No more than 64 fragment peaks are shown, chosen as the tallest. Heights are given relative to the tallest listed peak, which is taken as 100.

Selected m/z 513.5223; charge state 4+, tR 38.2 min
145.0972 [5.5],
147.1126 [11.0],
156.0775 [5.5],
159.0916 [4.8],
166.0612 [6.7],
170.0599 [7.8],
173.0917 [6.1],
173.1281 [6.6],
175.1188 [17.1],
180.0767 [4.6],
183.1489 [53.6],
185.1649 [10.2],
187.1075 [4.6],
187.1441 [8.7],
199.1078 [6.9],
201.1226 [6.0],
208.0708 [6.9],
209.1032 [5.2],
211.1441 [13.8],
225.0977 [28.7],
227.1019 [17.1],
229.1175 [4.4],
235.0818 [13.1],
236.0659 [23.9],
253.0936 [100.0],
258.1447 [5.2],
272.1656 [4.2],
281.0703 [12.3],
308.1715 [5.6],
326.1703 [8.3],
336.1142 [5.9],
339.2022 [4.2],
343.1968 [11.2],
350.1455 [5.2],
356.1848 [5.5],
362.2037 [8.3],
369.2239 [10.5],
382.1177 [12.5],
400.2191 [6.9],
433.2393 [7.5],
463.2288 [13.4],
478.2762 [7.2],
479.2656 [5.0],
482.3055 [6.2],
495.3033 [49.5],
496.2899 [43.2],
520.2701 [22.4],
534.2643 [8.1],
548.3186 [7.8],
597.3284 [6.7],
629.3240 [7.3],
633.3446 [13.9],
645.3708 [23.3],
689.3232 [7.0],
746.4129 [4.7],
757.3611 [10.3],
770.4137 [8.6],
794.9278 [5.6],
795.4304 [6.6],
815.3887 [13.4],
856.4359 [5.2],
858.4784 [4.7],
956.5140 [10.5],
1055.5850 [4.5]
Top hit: DHPLPEVAHVK(cm)HLSASQK [medium, 75%]
Precursor neutral mass: 2050.060 Da
What each peak is: y1 = 147.1126; y3-17(2+) = 173.0917; a2 = 225.0977; b2-18 = 235.0818; b2 = 253.0936; y2-17 = 258.1447; y6-18(2+) = 308.1715; internal PEV = 326.1703; b3 = 350.1455; y3 = 362.2037; y4 = 433.2393; b4 = 463.2288; y5 = 520.2701; internal PEVAH = 534.2643; b6 = 689.3232; y7 = 770.4137; y14(2+) = 794.9278; y14(2+) 13C = 795.4304; y8 = 956.5140; y9 = 1055.5850

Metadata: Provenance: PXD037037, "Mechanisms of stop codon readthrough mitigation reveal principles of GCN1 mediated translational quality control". The study's record names Caenorhabditis elegans and Homo sapiens. Peptides were generated by digestion with trypsin. Measured on Q Exactive HF (HCD).